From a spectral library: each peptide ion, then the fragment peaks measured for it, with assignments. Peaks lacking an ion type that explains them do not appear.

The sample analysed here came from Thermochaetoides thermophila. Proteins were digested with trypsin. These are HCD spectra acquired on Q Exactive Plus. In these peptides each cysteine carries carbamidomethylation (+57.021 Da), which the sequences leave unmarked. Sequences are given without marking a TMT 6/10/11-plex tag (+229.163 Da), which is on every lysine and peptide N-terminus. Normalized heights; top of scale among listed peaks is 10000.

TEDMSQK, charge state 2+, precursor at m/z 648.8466
230.170, 10000 <intact tag> / 331.217, 1473 <b1> / 376.275, 3290 <y1> / 460.259, 1919 <b2> / 575.285, 7831 <b3>
591.366, 1703 <y3> / 639.840, 3381 <prec-18^2+> / 640.334, 3204 <prec-17^2+> / 706.329, 1515 <b4> / 722.408, 6834 <y4>
793.358, 1598 <b5> / 837.433, 2878 <y5> / 921.416, 1489 <b6> / 966.476, 2365 <y6>
Certainty: very high, 99%

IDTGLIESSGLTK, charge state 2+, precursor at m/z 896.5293
230.169, 10000 <intact tag> / 315.258, 1949 <a1> / 343.253, 3129 <b1> / 376.274, 5983 <y1> / 458.280, 6736 <b2>
477.322, 2665 <y2> / 559.327, 1901 <b3> / 616.349, 3046 <b4> / 647.428, 2049 <y4> / 701.438, 1638 <a5>
729.434, 5564 <b5> / 734.466, 1889 <y5> / 821.488, 4159 <y6> / 842.516, 3363 <b6> / 887.522, 3203 <prec-18^2+>
950.532, 4362 <y7> / 971.561, 2985 <b7> / 1063.617, 3091 <y8> / 1233.726, 1950 <y10> / 1334.768, 2885 <y11>
1449.793, 2428 <y12>
Certainty: very high, 99%

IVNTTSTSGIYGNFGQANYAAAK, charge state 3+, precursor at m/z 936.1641
120.080, 1147 <immonium F> / 136.075, 3032 <immonium Y> / 230.170, 3186 <intact tag> / 335.134, 1481 <int(YGN)> / 343.253, 1508 <b1>
376.275, 6440 <y1> / 442.321, 1521 <b2> / 447.311, 6460 <y2> / 518.349, 8965 <y3> / 556.363, 1724 <b3>
589.386, 10000 <y4> / 657.412, 1910 <b4> / 752.449, 5698 <y5> / 758.459, 3904 <b5> / 827.482, 1158 <b6-18>
845.492, 3271 <b6> / 866.492, 7070 <y6> / 928.531, 1168 <b7-18> / 946.538, 2703 <b7> / 1033.572, 2551 <b8>
1065.586, 1855 <y8> / 1072.580, 1799 <b9-18> / 1090.592, 9868 <b9> / 1105.582, 1077 <y9-17> / 1122.608, 4944 <y9>
1175.683, 1803 <a10> / 1203.676, 8496 <b10> / 1269.677, 1053 <y10> / 1366.739, 2842 <b11> / 1423.755, 1331 <b12>
1537.806, 1044 <b13>
Certainty: very high, 99%

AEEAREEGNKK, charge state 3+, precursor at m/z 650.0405
230.170, 2841 <intact tag> / 376.274, 758 <y1> / 430.249, 816 <b2> / 522.760, 892 <b7^2+> / 531.293, 577 <a3>
559.293, 2026 <b3> / 644.037, 1752 <prec-18^3+> / 644.365, 10000 <prec-17^3+> / 695.413, 3718 <y8^2+> / 759.932, 1239 <y9^2+>
824.457, 658 <y10^2+> / 824.957, 736 <y10^2+ isotope> / 904.592, 1075 <y4>
Certainty: very high, 99%